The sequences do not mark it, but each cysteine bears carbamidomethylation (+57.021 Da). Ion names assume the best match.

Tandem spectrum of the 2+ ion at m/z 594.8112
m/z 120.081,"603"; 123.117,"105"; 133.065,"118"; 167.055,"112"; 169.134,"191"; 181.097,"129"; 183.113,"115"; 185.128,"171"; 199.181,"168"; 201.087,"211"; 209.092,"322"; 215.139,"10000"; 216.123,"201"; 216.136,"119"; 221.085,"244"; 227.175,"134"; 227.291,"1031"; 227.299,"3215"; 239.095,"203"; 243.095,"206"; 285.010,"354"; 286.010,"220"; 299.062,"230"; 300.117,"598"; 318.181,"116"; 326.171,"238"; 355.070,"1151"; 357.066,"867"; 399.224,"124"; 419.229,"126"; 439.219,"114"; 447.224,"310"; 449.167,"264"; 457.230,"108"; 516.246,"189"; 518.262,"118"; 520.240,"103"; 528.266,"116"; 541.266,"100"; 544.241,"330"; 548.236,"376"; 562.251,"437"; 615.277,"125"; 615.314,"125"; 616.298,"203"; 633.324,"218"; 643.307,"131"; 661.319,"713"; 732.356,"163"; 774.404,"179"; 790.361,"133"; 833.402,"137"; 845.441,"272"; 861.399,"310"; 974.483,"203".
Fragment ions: {"120.081": "immonium F", "185.128": "int. IA", "201.087": "int. AE", "215.139": "y2", "318.181": "b3", "326.171": "y3-H2O", "399.224": "int. DVIA", "419.229": "a4", "447.224": "b4", "449.167": "int. GFED", "457.230": "int. EDVI", "544.241": "b5-H2O", "562.251": "b5", "633.324": "a6", "643.307": "b6-H2O", "661.319": "b6", "774.404": "b7", "845.441": "b8", "974.483": "b9"}
Proposed peptides:
#1 LGFEDVIAEPV (0.99)
Modified residues: none | Elemental formula: C55H85N11O18 | Calculated monoisotopic mass: 1187.6074 Da | Intensity explained: 54% | Backbone bonds with an ion: 7 of 10 | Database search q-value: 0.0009 | Source protein: Caveolin-2 (CAV2, P51636) | Residues: 51-61 | Species: Homo sapiens | Order not shown by the fragments: L1-F3, P10-V11

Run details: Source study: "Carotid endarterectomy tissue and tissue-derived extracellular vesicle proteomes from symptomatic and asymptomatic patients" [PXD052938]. The sample was sourced from Homo sapiens. Proteins were proteolysed with trypsin. Mass spectrometer: Orbitrap Exploris 480. Fragmentation method: HCD.